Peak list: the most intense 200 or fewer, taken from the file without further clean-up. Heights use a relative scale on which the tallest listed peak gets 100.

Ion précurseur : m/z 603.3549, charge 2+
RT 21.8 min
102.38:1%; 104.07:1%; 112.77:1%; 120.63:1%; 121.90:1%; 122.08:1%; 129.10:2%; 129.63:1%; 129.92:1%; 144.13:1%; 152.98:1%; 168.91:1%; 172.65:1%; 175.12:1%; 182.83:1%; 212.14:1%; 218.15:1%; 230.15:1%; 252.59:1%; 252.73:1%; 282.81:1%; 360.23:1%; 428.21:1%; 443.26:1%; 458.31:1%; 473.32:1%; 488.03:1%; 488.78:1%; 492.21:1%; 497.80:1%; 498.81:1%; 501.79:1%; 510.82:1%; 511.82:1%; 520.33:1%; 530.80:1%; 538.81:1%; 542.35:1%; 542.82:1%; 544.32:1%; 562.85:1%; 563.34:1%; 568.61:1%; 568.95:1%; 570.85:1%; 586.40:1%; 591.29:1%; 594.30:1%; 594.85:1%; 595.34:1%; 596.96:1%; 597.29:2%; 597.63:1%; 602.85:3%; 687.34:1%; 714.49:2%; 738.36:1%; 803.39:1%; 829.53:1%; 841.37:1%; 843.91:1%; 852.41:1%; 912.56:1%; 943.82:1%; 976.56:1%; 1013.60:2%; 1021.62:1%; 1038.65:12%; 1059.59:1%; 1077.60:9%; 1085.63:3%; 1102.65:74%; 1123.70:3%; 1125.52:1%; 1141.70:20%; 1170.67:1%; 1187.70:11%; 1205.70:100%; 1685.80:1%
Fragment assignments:
- 360.23: y3 +RGK
- 473.32: y4 +I
- 586.40: y5 +I
- 714.49: y6 +K
- 829.53: y7 +D
- 976.56: y8 +M[+15.9949]
- 488.78: y8²⁺
- 1077.60: y9 +T
- 230.15: b2 +KT
- 492.21: b4 +M[+15.9949]D
- 501.79: b8²⁺
- 1059.59: b9 +G
- 129.10: y1-H2O
- 912.56: y8-CH4SO
- 1013.60: y9-CH4SO
- 530.80: y9-NH3²⁺
- 212.14: b2-H2O
- 428.21: b4-CH4SO
- 594.85: parent-NH3²⁺
- 1205.70: parent
Rank 1: KTM[+15.9949]DKIIRGK
Estimated confidence: 60%
Competing matches: something else 40%
Observed mass: 1204.695 Da

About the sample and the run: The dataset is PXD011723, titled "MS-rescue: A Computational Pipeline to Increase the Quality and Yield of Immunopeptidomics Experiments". Sample species: Homo sapiens. Sample conditions: strain: Jurkat; material: cells; health: T-cell acute lymphoblastic leukemia; treatment: lysis with sodium deoxycholate; dose: 0.25% (w/v); extract: HLA class I immunoprecipitation (W6/32); fraction: pooled odd fractions. Protease treatment was omitted before the peptides were measured. Mass spectrometer used: Orbitrap Fusion Lumos.